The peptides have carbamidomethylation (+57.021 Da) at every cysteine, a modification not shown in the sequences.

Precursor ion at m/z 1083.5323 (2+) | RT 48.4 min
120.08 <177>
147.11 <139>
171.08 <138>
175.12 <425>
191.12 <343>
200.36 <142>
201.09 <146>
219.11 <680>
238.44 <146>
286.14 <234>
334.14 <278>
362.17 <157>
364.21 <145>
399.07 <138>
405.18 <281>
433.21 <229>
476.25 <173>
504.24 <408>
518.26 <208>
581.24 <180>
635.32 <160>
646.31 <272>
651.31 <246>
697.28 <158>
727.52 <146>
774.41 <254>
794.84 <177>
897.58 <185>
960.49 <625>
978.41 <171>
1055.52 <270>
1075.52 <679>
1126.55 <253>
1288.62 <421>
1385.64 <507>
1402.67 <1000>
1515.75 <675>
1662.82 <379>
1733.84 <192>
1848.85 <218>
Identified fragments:
y1	175.12
y4	518.26
y5	646.31
y6	774.41
y7	960.49
y8	1075.52
y10	1288.62
y11	1402.67
y12	1515.75
y13	1662.82
y14	1733.84
b2	219.11
b4	433.21
b5	504.24
b6	651.31
y11-NH3	1385.64
a2	191.12
a5	476.25
internal VDA	286.14
internal DAF	334.14
internal FVD	362.17
F immonium	120.08
Call: AFVDAFINNVDWKQEVDR
Confidence: 0.99
Modified residues: none
Molecular formula: C98H144N26O30
Monoisotopic mass: 2165.0542 Da
Error: -1.9 ppm
Explained intensity: 73%
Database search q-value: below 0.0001
Order not shown by the fragments: A1-F2, V3-D4, N9-V10, E15-D17

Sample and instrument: In terms of species, the sample is from Prevotella intermedia ATCC 25611 = DSM 20706. Conditions of this sample: strain: ATCC 25611. Proteins were proteolysed with trypsin. Data acquired on Orbitrap Fusion Lumos.